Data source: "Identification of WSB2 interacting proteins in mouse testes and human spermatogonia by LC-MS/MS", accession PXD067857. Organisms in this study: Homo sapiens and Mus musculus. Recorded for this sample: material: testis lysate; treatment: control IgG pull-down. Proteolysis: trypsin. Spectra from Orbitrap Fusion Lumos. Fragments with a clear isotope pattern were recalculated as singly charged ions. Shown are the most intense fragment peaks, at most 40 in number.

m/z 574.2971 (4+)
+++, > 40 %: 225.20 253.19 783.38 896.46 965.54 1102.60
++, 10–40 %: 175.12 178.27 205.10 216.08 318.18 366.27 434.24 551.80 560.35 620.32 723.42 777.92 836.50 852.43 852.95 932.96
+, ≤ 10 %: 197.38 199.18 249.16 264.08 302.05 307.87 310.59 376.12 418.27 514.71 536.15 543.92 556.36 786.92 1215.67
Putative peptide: FGIIC(cam)MEDLIHEIYTVGKR
ID confidence: very high, 99%
Calculated monoisotopic mass: 2293.1599 Da | Precursor error: -0.3 ppm | Species: Mus musculus | Observed mass: 2293.159 Da | Order not shown by the fragments: F1-G2, I4-C5, E7-L9, T15-K18
Assigned peaks: 175.12 y1, 205.10 b2, 318.18 b3, 376.12 MED internal, 536.15 C(cam)MED internal, 551.80 y9++, 560.35 y5, 723.42 y6, 777.92 y13-H2O++, 786.92 y13++, 836.50 y7, 852.43 y14++, 965.54 y8, 1102.60 y9, 1215.67 y10